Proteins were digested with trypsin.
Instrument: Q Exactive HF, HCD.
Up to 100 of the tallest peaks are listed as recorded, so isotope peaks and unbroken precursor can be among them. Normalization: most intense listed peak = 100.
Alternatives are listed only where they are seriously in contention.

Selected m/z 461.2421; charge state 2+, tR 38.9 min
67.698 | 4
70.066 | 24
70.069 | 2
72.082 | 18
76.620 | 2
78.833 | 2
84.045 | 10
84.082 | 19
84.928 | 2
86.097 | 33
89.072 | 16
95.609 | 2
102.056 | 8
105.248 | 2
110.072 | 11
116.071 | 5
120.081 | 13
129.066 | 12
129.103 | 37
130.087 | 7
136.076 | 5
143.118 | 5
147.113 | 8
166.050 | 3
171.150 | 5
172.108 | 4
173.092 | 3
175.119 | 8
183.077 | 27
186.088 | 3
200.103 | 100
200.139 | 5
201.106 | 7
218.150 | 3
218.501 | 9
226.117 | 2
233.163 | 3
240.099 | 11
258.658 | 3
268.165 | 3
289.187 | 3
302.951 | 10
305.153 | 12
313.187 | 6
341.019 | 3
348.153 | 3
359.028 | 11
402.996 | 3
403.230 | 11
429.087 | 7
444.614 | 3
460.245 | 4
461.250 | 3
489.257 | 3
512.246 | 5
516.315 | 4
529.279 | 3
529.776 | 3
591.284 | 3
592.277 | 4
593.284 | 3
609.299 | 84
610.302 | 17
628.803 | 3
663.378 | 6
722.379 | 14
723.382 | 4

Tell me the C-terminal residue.
Arginine (R).

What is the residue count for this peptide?
8 residues in total.

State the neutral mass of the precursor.
Subtract 1.00728 from the m/z and multiply the result by 2: 920.470 Da.

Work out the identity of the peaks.
* 175.119 = y1
* 512.246 = y4
* 609.299 = y5
* 305.153 = y5++
* 722.379 = y6
* 200.103 = b2
* 313.187 = b3
* 591.284 = y5-H2O
* 592.277 = y5-NH3
* 183.077 = b2-NH3
* 172.108 = a2
* 348.153 = internal PSY
* 70.066 = immonium P
* 84.045 = immonium Q-NH3
* 86.097 = immonium L/I
* 136.076 = immonium Y
* 201.106 = b2 iso1
* 610.302 = y5 iso1
* 723.382 = y6 iso1

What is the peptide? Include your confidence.
AQIPSYSR (0.95)